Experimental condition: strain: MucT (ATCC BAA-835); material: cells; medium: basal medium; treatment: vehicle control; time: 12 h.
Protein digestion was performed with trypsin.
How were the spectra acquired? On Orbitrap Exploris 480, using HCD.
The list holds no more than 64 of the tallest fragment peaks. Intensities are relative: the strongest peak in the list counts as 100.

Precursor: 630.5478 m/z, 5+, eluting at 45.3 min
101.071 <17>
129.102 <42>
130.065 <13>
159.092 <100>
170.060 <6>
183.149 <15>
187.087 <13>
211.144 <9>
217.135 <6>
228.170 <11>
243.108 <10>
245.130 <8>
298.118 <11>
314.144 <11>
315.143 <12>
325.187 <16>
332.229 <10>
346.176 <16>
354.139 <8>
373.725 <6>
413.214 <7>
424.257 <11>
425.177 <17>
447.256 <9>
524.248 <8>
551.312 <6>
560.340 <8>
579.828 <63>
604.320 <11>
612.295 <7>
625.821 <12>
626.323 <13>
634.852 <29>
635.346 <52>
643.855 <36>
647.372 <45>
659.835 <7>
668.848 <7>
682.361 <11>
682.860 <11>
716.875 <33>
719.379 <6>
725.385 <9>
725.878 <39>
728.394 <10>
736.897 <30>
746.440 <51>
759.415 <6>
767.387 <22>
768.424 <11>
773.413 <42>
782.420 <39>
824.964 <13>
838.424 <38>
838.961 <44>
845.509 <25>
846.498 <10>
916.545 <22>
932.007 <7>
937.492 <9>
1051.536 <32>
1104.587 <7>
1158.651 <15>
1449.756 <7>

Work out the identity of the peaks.
y3 +GKK	332.23
y4 +D	447.26
y5 +L	560.34
y6 +S	647.37
y7 +V	746.44
y7^2	373.73
y8 +V	845.51
y9 +A	916.55
y11^2 +GQ	551.31
y12 +G	1158.65
y12^2	579.83
y13^2 +Q	643.86
y14^2 +W	736.90
b2 +KV	228.17
b11^2	625.82
b12^2 +I	682.36
b13^2 +S	725.88
b14^2 +L	782.42
b15^2 +L	838.96
b16^2 +W	932.01
y1-18	129.10
y13-18^2	634.85
y13-17^2	635.35
b2-17	211.14
b13-18^2	716.88
b14-18^2	773.41
int. PF-28	217.14
int. QGG	243.11
int. PF	245.13
int. GGQA	314.14
int. WQ	315.14
int. PFT	346.18
Q immonium	101.07
W immonium	159.09
b11^2 isotope	626.32
b12^2 isotope	682.86

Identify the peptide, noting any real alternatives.
KVPFTPGAWHEISLLWQGGQAVVSLDGKK [99%]

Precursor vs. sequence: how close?
The theoretical m/z is 630.5447, which gives an error of +5.0 ppm.